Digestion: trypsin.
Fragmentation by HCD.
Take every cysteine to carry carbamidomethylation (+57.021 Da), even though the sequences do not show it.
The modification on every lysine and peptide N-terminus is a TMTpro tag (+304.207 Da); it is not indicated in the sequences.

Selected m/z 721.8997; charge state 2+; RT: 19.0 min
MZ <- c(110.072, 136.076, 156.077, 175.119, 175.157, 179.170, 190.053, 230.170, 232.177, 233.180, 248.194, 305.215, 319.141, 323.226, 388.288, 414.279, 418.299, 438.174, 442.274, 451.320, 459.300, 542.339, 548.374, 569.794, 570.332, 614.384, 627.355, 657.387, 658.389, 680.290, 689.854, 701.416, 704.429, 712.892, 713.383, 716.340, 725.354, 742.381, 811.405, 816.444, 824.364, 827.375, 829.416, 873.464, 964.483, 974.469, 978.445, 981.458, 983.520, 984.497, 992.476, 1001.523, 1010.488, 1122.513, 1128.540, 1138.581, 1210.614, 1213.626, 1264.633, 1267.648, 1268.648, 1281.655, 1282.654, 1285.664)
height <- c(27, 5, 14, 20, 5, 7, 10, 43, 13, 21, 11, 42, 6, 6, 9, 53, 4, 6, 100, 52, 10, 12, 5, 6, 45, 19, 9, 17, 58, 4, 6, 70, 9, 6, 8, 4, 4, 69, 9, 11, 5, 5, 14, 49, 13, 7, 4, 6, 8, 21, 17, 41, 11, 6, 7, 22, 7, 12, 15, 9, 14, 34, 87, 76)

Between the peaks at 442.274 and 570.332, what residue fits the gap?
The gap is 128.058, which matches glutamine (Q), residue mass 128.059.

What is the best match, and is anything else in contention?
HQGDSYK
Confidence in the match: very strong, 99%

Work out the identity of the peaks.
H immonium = 110.07, Y immonium = 136.08, cleaved tag = 305.22, a1 = 414.28, b1 = 442.27, y1 = 451.32, a2 = 542.34, b2 = 570.33, y2 = 614.38, b3 = 627.36, y3 = 701.42, parent-18^2+ = 712.89, parent-17^2+ = 713.38, b4-17 = 725.35, b4 = 742.38, b5-18 = 811.41, y4 = 816.44, b5 = 829.42, y5 = 873.46, a6 = 964.48, b6-18 = 974.47, y6-18 = 983.52, y6-17 = 984.50, b6 = 992.48, y6 = 1001.52

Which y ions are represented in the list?
y1, y2, y3, y4, y5 and y6.

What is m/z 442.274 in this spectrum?
The ion b1 gives the peak at m/z 442.274; it corresponds to the first residue (H), charge 1+.

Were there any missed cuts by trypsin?
None present.

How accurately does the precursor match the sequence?
Taking 721.8978 as the calculated m/z, the error equals +2.6 ppm.